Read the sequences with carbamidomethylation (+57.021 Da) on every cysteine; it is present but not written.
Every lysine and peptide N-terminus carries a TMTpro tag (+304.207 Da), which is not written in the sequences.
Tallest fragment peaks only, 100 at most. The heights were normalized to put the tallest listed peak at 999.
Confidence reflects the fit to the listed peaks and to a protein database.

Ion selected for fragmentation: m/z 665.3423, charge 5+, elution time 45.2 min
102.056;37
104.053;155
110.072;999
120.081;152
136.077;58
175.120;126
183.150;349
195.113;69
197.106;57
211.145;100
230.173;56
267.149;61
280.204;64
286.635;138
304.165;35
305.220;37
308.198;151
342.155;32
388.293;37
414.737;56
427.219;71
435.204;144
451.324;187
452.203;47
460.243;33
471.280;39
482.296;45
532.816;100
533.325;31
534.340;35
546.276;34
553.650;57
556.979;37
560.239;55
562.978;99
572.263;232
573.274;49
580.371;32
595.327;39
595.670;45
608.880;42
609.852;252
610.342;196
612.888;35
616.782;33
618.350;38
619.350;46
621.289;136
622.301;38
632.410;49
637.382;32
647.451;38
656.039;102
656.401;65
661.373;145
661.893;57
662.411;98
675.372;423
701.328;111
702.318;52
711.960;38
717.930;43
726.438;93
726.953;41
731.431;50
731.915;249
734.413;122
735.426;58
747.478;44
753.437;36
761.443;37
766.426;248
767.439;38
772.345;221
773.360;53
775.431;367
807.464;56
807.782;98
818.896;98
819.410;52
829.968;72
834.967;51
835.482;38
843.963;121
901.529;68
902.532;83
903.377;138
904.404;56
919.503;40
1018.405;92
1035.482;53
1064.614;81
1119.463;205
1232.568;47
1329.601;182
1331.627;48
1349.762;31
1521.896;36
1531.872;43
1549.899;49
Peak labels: {"imm H": 110.072, "b9++": 675.372, "b11++": 775.431, "internal-PI-CO": 183.150, "b8++": 609.852, "b10++": 731.915, "b11-H2O++": 766.426, "y4+": 572.263, "y6+": 772.345, "y9+": 1119.463, "y11+": 1329.601, "imm M": 104.053, "imm F": 120.081, "internal-PPI": 308.198, "y3+": 435.204, "y7+": 903.377, "y4++": 286.635, "y1+": 175.120, "b12++": 843.963, "b6++": 532.816, "internal-PI": 211.145, "b12+++": 562.978, "y14++": 818.896, "y8+": 1018.405, "b6+": 1064.614, "internal-PITD": 427.219, "internal-PP": 195.113, "b17+++": 735.426, "y9++": 560.239, "b12-H2O++": 834.967, "y7++": 452.203, "b5++": 482.296, "b13+++": 595.327, "imm E": 102.056, "y2+": 304.165, "y14+++": 546.276, "y10++": 616.782, "y5-H2O++": 342.155}
First choice: RINFQTPGMLSHPPIPITDMAEHMER (confident)
Monoisotopic mass: 3321.6745 Da | Intensity explained: 62% | Species: Mus musculus

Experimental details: Taxon: Mus musculus. Conditions of this sample: material: medial prefrontal cortex. Proteolysis: trypsin. Instrument | Orbitrap Fusion Lumos.